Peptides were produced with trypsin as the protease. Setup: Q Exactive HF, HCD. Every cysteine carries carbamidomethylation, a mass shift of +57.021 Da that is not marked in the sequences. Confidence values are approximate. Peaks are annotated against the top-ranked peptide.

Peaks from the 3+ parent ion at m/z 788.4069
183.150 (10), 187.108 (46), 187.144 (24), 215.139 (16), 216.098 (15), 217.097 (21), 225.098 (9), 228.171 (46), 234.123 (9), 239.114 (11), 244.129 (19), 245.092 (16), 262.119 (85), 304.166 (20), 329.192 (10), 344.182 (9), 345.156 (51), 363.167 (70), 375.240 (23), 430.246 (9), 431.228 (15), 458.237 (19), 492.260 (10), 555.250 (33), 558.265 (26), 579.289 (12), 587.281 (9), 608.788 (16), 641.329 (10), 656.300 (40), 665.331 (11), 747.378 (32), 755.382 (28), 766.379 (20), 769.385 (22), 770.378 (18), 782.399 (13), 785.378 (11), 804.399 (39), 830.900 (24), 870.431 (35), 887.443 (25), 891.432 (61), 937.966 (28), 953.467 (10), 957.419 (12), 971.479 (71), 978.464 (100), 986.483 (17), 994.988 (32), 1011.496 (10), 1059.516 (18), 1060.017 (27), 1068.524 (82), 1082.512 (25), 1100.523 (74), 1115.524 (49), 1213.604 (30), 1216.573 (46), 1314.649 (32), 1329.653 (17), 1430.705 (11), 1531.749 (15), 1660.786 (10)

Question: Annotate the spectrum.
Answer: 187.144 -> internal-TL-CO; 215.139 -> internal-TL; 216.098 -> internal-NT; 225.098 -> internal-HS; 228.171 -> b(2); 234.123 -> internal-FN-CO; 239.114 -> internal-TH; 262.119 -> internal-FN; 329.192 -> y(3); 344.182 -> internal-TLE; 345.156 -> internal-FNT-H2O; 363.167 -> internal-FNT; 375.240 -> b(3); 492.260 -> y(4); 558.265 -> y(11) 2+; 579.289 -> y(5); 608.788 -> y(12) 2+; 665.331 -> y(13) 2+; 747.378 -> y(7); 755.382 -> y(21) 3+; 766.379 -> y(15) 2+; 782.399 -> precursor-H2O 3+; 804.399 -> y(8); 830.900 -> y(16) 2+; 887.443 -> y(17) 2+; 891.432 -> y(9); 937.966 -> y(18) 2+; 978.464 -> y(10); 986.483 -> y(19)-NH3 2+; 994.988 -> y(19) 2+; 1059.516 -> y(20)-H2O 2+; 1060.017 -> y(20)-NH3 2+; 1068.524 -> y(20) 2+; 1115.524 -> y(11); 1216.573 -> y(12); 1329.653 -> y(13); 1430.705 -> y(14); 1531.749 -> y(15); 1660.786 -> y(16)

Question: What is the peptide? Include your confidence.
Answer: {"VKFNTLETTLTHSSGPASYGRP": "high"}